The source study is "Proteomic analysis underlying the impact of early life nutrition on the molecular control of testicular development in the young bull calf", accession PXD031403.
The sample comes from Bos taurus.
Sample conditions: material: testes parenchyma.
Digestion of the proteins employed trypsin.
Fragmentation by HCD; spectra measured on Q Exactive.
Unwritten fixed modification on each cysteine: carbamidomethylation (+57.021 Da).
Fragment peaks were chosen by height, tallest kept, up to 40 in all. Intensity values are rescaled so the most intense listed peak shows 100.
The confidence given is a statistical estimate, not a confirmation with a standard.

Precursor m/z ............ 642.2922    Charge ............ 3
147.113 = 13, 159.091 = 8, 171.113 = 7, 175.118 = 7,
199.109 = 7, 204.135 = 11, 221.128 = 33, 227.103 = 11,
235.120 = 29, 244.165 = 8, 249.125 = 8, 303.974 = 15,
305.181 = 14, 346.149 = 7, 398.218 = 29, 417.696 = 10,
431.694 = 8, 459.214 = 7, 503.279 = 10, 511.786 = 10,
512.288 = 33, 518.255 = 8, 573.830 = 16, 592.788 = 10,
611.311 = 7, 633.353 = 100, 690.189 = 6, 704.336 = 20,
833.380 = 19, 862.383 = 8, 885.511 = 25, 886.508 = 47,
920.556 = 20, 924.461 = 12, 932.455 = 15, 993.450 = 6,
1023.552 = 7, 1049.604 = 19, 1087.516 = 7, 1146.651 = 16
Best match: TFTDHM[+15.9949]LMVEWNQEK
Conf.: firm
Molecular formula: C84H125N21O27S2; Theoretical neutral mass: 1923.8495 Da; Matched intensity: 21%; Cleavages seen: 7 of 14; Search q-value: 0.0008; Protein: Branched-chain-amino-acid aminotransferase, mitochondrial (BCAT2, Q5EA40); Order taken from the database: T1-F2, T3-L7, N12-E14
Assigned peaks: 147.113 is y(1) | 159.091 is imm W | 221.128 is a(2) | 249.125 is b(2) | 431.694 is b(7)²⁺ | 518.255 is y(4) | 704.336 is y(5) | 833.380 is y(6) | 862.383 is b(7) | 932.455 is y(7)